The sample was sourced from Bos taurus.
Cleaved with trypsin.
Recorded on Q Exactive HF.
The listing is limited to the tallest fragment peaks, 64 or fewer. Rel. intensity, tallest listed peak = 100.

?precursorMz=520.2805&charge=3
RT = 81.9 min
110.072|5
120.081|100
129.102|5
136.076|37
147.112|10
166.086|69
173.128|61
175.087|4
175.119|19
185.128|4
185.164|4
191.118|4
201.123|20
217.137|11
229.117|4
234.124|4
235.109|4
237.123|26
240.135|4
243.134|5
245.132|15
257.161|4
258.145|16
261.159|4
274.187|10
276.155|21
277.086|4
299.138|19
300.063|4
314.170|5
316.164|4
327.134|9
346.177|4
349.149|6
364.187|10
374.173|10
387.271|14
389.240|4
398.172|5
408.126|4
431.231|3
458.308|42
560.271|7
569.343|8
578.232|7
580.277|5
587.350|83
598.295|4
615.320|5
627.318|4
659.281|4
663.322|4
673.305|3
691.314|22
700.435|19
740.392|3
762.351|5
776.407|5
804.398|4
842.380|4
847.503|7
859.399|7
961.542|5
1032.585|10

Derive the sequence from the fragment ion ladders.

Precursor at m/z 520.2805 and 3+, hence neutral mass 1557.820 Da.

Stepping through the y ions from the C-terminus, beginning from water plus a proton (19.018):
y1 175.119: +156.101 = R
y2 274.187: +99.068 = V
y3 387.271: +113.084 = L/I
y4 458.308: +71.037 = A
y5 587.350: +129.042 = E
y6 700.435: +113.085 = L/I
y7 847.503: +147.068 = F
y8 961.542: +114.039 = N
y9 1032.585: +71.043 = A
Delta mass, final y ion to intact peptide (MH+): 526.24 = an unread stretch

Reading from the N-terminal end, the b series starts at a proton (1.007):
b2 201.123: +200.116 = possibly L/I + S, or T + V
b3 364.187: +163.064 = Y
b(n) 859.399: +495.212 = an unread stretch

From b 364.187, y 1032.585 and the neutral mass: 163.06 = Y

What the steps support is {200.116}YYANFLEALVR; they leave the rest open. Mass does not tell L from I, so L stands for either.

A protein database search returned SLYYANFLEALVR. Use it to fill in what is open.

200.116 Da is SL, whose residues add up to 200.116.
The whole peptide comes to 1557.819 Da, against 1557.820 measured.

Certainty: 0.99
Ion assignments: y1 +R = 175.119, y2 +V = 274.187, y3 +L = 387.271, y4 +A = 458.308, y5 +E = 587.350, y6 +L = 700.435, y7 +F = 847.503, y8 +N = 961.542, y9 +A = 1032.585, b2 +SL = 201.123, b3 +Y = 364.187, b7 = 859.399, y2-NH3 = 257.161, y5-H2O = 569.343, b3-H2O = 346.177, b5-H2O = 580.277, a2 = 173.128, int. AL = 185.128, int. YA = 235.109, int. LE = 243.134, int. FL = 261.159, int. YY-CO = 299.138, int. LEA = 314.170, int. YY = 327.134, int. YAN = 349.149, int. YYA = 398.172, F immonium = 120.081, Y immonium = 136.076